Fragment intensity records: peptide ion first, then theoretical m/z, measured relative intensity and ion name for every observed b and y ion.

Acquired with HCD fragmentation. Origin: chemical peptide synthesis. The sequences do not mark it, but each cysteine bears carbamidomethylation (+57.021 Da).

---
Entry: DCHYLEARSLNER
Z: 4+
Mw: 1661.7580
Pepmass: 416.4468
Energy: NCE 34
peak_list:
  175.119: 45  # y1
  276.065: 1  # b2
  304.162: 10  # y2
  387.714: 6  # y6 2+
  413.124: 28  # b3
  418.204: 14  # y3
  423.233: 92  # y7 2+
  463.241: 11  # y11 3+
  487.754: 100  # y8 2+
  516.584: 5  # y12 3+
  523.230: 1  # b8 2+
  531.289: 4  # y4
  544.296: 23  # y9 2+
  576.187: 8  # b4
  618.321: 10  # y5
  625.828: 22  # y10 2+
  689.271: 1  # b5
  694.357: 1  # y11 2+

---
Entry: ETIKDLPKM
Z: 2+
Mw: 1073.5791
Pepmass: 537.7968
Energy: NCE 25
peak_list:
  150.058: 44  # y1
  231.098: 36  # b2
  278.153: 32  # y2
  366.210: 12  # y6 2+
  375.206: 72  # y3
  422.752: 24  # y7 2+
  463.271: 64  # b8 2+
  472.277: 60  # b4
  473.276: 44  # y8 2+
  488.290: 60  # y4
  587.304: 60  # b5
  603.317: 44  # y5
  700.388: 100  # b6
  731.412: 48  # y6
  797.440: 40  # b7
  844.496: 48  # y7
  925.535: 20  # b8

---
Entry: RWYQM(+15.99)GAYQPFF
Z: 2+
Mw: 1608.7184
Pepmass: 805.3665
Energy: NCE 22
peak_list:
  313.155: 6  # y2
  410.207: 76  # y3
  455.205: 3  # b7 2+
  506.251: 2  # b3
  536.737: 5  # b8 2+
  538.266: 5  # y4
  600.766: 10  # b9 2+
  634.310: 3  # b4
  649.293: 8  # b10 2+
  722.827: 10  # b11 2+
  781.345: 2  # b5
  909.404: 12  # b7
  1072.467: 15  # b8
  1200.526: 100  # b9

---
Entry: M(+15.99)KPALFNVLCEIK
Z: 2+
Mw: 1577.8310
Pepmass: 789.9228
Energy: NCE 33
peak_list:
  147.113: 10  # y1
  260.197: 12  # y2
  276.138: 56  # b2
  373.190: 3  # b3
  389.239: 3  # y3
  409.715: 2  # b7 2+
  444.228: 3  # b4
  459.249: 3  # b8 2+
  549.270: 16  # y4
  557.312: 4  # b5
  652.358: 23  # y11 2+
  662.354: 18  # y5
  704.380: 1  # b6
  716.405: 4  # y12 2+
  761.423: 6  # y6
  818.423: 2  # b7
  875.466: 13  # y7
  917.491: 3  # b8
  1022.534: 21  # y8
  1030.575: 2  # b9
  1135.618: 12  # y9
  1190.606: 1  # b10
  1206.655: 10  # y10
  1303.708: 100  # y11
  1319.649: 3  # b11

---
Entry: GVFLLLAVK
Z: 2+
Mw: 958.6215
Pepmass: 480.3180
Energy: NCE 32
peak_list:
  147.113: 19  # y1
  157.097: 32  # b2
  246.181: 19  # y2
  304.166: 26  # b3
  317.218: 28  # y3
  402.273: 6  # y7 2+
  417.250: 3  # b4
  430.302: 36  # y4
  543.386: 91  # y5
  656.471: 60  # y6
  803.539: 100  # y7

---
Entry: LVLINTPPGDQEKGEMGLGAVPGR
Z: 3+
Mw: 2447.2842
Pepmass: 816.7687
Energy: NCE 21
peak_list:
  213.160: 22  # b2
  326.244: 33  # b3
  329.193: 12  # y3
  428.262: 6  # y4
  439.328: 12  # b4
  499.299: 2  # y5
  553.371: 6  # b5
  556.320: 14  # y6
  654.419: 18  # b6
  669.404: 2  # y7
  726.426: 6  # y8
  796.420: 6  # b15 2+
  849.417: 6  # y17 2+
  857.466: 4  # y9
  861.940: 2  # b16 2+
  897.944: 100  # y18 2+
  946.993: 6  # b18 2+
  948.468: 31  # y19 2+
  1005.489: 63  # y20 2+
  1011.022: 4  # b20 2+
  1060.556: 4  # b21 2+
  1062.031: 27  # y21 2+
  1118.573: 18  # y22 2+

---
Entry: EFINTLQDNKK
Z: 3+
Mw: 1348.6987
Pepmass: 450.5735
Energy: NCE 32
peak_list:
  147.113: 36  # y1
  195.129: 5  # y3 2+
  252.642: 3  # y4 2+
  275.208: 17  # y2
  277.118: 17  # b2
  316.672: 8  # y5 2+
  373.214: 32  # y6 2+
  389.251: 47  # y3
  390.202: 10  # b3
  423.738: 55  # y7 2+
  480.759: 98  # y8 2+
  504.278: 56  # y4
  537.301: 32  # y9 2+
  605.293: 4  # b5
  610.835: 2  # y10 2+
  632.336: 100  # y5
  718.377: 2  # b6
  745.420: 70  # y6
  846.468: 33  # y7
  960.511: 18  # y8

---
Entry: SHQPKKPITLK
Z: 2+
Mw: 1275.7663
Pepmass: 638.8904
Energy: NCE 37
peak_list:
  147.113: 13  # y1
  225.098: 100  # b2
  260.197: 6  # y2
  353.157: 35  # b3
  361.245: 9  # y3
  571.381: 34  # y5
  699.476: 8  # y6
  706.399: 3  # b6
  827.571: 3  # y7
  924.624: 27  # y8
  1052.683: 2  # y9

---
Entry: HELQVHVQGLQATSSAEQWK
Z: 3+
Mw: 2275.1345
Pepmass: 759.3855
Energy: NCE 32
peak_list:
  147.113: 17  # y1
  267.109: 55  # b2
  333.192: 37  # y2
  372.693: 100  # b6 2+
  380.193: 8  # b3
  422.227: 25  # b7 2+
  461.251: 14  # y3
  486.257: 44  # b8 2+
  508.251: 23  # b4
  514.767: 75  # b9 2+
  571.309: 29  # b10 2+
  590.293: 15  # y4
  607.320: 61  # b5
  635.339: 40  # b11 2+
  661.330: 14  # y5
  670.857: 21  # b12 2+
  721.381: 6  # b13 2+
  744.379: 34  # b6
  748.362: 23  # y6
  835.394: 39  # y7
  843.447: 22  # b7
  908.453: 6  # b17 2+
  936.442: 39  # y8
  971.506: 6  # b8
  972.482: 6  # b18 2+
  1005.524: 11  # y18 2+
  1007.479: 42  # y9
  1070.045: 3  # y19 2+
  1135.538: 19  # y10
  1141.611: 13  # b10
  1248.622: 5  # y11
  1269.670: 3  # b11
  1305.643: 23  # y12
  1433.702: 11  # y13
  1532.770: 5  # y14
  1669.829: 2  # y15

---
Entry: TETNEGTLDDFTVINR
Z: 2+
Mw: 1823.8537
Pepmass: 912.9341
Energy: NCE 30
peak_list:
  175.119: 27  # y1
  231.098: 80  # b2
  289.162: 55  # y2
  332.145: 18  # b3
  402.246: 71  # y3
  446.188: 9  # b4
  501.314: 32  # y4
  575.231: 20  # b5
  602.362: 39  # y5
  632.252: 3  # b6
  733.300: 3  # b7
  749.430: 63  # y6
  846.384: 1  # b8
  864.457: 61  # y7
  979.484: 92  # y8
  1092.568: 66  # y9
  1193.616: 31  # y10
  1250.638: 100  # y11
  1379.680: 24  # y12
  1493.723: 12  # y13
  1594.771: 8  # y14

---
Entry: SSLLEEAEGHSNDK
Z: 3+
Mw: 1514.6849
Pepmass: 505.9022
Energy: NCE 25
peak_list:
  147.113: 4  # y1
  175.071: 19  # b2
  288.155: 12  # b3
  300.640: 1  # y5 2+
  329.151: 2  # y6 2+
  393.672: 1  # y7 2+
  401.239: 4  # b4
  429.191: 6  # y8 2+
  463.215: 5  # y4
  493.712: 12  # y9 2+
  558.234: 63  # y10 2+
  600.274: 3  # y5
  614.776: 100  # y11 2+
  657.295: 9  # y6
  671.318: 54  # y12 2+
  714.834: 11  # y13 2+
  786.338: 5  # y7
  857.375: 9  # y8
  986.417: 8  # y9
  1115.460: 6  # y10

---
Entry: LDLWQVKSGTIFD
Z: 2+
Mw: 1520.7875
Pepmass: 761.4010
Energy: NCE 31
peak_list:
  229.118: 36  # b2
  281.113: 100  # y2
  342.202: 34  # b3
  528.282: 17  # b4
  656.340: 19  # b5
  755.409: 37  # b6
  767.393: 36  # y7
  866.462: 45  # y8
  994.520: 26  # y9
  1128.605: 23  # b10
  1180.600: 21  # y10
  1241.689: 25  # b11

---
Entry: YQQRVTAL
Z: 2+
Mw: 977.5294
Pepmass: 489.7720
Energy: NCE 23
peak_list:
  132.102: 21  # y1
  203.139: 35  # y2
  292.129: 48  # b2
  304.187: 8  # y3
  338.182: 3  # b5 2+
  388.706: 21  # b6 2+
  408.240: 15  # y7 2+
  424.225: 43  # b7 2+
  559.356: 13  # y5
  576.289: 10  # b4
  675.357: 24  # b5
  687.415: 100  # y6
  776.405: 50  # b6
  815.473: 16  # y7
  847.442: 36  # b7

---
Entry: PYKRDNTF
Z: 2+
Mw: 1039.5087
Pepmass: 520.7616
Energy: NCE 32
peak_list:
  166.086: 28  # y1
  261.123: 12  # b2
  267.134: 11  # y2
  387.698: 11  # b6 2+
  438.222: 38  # b7 2+
  472.235: 8  # y7 2+
  545.319: 6  # b4
  652.305: 16  # y5
  660.346: 18  # b5
  774.389: 15  # b6
  780.400: 94  # y6
  943.463: 100  # y7